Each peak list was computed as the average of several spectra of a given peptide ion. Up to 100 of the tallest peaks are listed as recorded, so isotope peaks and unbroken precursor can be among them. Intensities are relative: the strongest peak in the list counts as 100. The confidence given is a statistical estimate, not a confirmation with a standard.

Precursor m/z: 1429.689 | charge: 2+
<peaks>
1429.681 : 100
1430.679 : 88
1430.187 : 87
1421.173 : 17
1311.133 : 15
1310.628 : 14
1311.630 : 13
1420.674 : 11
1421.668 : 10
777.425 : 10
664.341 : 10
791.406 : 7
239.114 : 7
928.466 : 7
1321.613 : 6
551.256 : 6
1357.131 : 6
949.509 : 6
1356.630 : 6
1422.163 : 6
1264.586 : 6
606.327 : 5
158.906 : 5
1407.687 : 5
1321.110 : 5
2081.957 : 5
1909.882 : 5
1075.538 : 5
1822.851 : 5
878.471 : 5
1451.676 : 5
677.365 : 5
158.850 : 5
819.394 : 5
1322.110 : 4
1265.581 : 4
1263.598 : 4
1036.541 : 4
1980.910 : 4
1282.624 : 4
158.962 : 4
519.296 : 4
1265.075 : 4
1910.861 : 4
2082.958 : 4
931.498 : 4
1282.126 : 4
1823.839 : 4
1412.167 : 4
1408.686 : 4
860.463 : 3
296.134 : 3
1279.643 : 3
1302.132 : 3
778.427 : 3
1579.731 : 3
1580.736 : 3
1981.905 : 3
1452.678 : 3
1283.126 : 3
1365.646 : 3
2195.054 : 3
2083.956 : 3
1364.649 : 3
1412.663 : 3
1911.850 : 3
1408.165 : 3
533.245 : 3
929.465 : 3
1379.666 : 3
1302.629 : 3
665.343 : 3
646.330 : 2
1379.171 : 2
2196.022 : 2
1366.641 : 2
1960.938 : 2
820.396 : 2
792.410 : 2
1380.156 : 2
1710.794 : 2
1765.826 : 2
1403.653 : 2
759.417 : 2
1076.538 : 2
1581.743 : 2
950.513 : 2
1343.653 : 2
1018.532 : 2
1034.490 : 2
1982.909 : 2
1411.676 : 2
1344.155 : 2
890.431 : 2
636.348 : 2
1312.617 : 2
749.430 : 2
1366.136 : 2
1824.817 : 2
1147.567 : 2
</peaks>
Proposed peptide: THGPSALLTASGWQSTGMFHNASGMLAK
Posterior probability: 99%
Backbone bonds with an ion: 23 of 27
Source protein: Trimethylamine-N-oxide reductase 1 (torA, P33225)
Position in protein: 148-175
Identified fragments: 519.296 = y5, 606.327 = y6 +S, 677.365 = y7 +A, 791.406 = y8 +N, 928.466 = y9 +H, 1075.538 = y10 +F, 1263.598 = y12 +GM, 1364.649 = y13 +T, 1451.676 = y14 +S, 1579.731 = y15 +Q, 1765.826 = y16 +W, 1822.851 = y17 +G, 1909.882 = y18 +S, 1980.910 = y19 +A, 2081.957 = y20 +T, 2195.054 = y21 +L, 1282.126 = y25++, 1310.628 = y26++ +G, 1379.171 = y27++ +H, 239.114 = b2 +TH, 296.134 = b3 +G, 551.256 = b6 +PSA, 664.341 = b7 +L, 777.425 = b8 +L, 878.471 = b9 +T, 949.509 = b10 +A, 1036.541 = b11 +S, 1279.643 = b13 +GW, 1407.687 = b14 +Q, 1034.490 = b20++, 1264.586 = b25++, 1321.110 = b26++ +L, 1356.630 = b27++ +A, 533.245 = b6-H2O, 646.330 = b7-H2O, 759.417 = b8-H2O, 860.463 = b9-H2O, 931.498 = b10-H2O, 1018.532 = b11-H2O, 1312.617 = b26-NH3++, 636.348 = a7, 749.430 = a8, 1420.674 = precursor-H2O++, 1429.681 = precursor++, 665.343 = b7 isotope, 778.427 = b8 isotope, 792.410 = y8 isotope, 929.465 = y9 isotope, 950.513 = b10 isotope, 1076.538 = y10 isotope, 1265.075 = b25++ isotope, 1265.581 = b25++ 2nd isotope, 1282.624 = y25++ isotope, 1283.126 = y25++ 2nd isotope, 1311.133 = y26++ isotope, 1311.630 = y26++ 2nd isotope, 1321.613 = b26++ isotope, 1322.110 = b26++ 2nd isotope, 1357.131 = b27++ isotope, 1365.646 = y13 isotope, 1366.641 = y13 2nd isotope, 1379.666 = y27++ isotope, 1380.156 = y27++ 2nd isotope, 1408.686 = b14 isotope, 1421.173 = precursor-H2O++ isotope, 1421.668 = precursor-H2O++ 2nd isotope, 1422.163 = precursor-H2O++ 3rd isotope, 1430.187 = precursor++ isotope, 1430.679 = precursor++ 2nd isotope, 1452.678 = y14 isotope, 1580.736 = y15 isotope, 1581.743 = y15 2nd isotope, 1823.839 = y17 isotope, 1824.817 = y17 2nd isotope, 1910.861 = y18 isotope, 1911.850 = y18 2nd isotope, 1981.905 = y19 isotope, 1982.909 = y19 2nd isotope, 2082.958 = y20 isotope, 2083.956 = y20 2nd isotope, 2196.022 = y21 isotope

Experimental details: The origin of the sample is Escherichia coli. Ion dissociation was performed by HCD.